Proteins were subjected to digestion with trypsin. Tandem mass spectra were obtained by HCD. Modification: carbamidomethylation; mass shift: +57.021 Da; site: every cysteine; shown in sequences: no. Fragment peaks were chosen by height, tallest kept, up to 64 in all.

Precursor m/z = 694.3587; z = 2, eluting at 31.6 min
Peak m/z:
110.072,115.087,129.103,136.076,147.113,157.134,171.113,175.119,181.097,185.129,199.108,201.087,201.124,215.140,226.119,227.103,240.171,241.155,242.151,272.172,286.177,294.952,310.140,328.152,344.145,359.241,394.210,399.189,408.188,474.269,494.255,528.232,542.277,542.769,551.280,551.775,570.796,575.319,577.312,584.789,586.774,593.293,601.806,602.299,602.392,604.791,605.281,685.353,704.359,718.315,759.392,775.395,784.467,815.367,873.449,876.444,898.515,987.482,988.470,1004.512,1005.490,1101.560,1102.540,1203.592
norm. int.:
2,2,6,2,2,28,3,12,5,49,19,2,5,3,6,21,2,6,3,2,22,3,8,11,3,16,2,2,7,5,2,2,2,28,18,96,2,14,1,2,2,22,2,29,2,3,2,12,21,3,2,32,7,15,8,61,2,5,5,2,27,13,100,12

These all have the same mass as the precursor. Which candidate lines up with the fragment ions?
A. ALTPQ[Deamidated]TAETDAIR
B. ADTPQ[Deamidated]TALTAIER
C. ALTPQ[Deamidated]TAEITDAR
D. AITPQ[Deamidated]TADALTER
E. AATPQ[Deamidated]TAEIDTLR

ALTPQ[Deamidated]TAETDAIR (A). Matched b and y fragment ions: 14 for A, 1 for B, 12 for C, 11 for D and 1 for E.

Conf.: 0.99
Identified fragments: y1 175.119, y3 359.241, y4 474.269, y5 575.319, y6 704.359, y7 775.395, y8 876.444, y9 1005.490, y10 1102.540, y10^2 551.775, y11 1203.592, y11^2 602.299, b2 185.129, b3 286.177, y9-18 987.482, y10-18^2 542.769, y11-18^2 593.293, a2 157.134, precursor-18^2 685.353, int TP-28 171.113, int TP-18 181.097, int TP 199.108, int AE 201.087, int LT 215.140, int PQ[Deamidated] 227.103, int TPQ[Deamidated]-18 310.140, int TPQ[Deamidated] 328.152, int PQ[Deamidated]TA 399.189, int PQ[Deamidated]TAE 528.232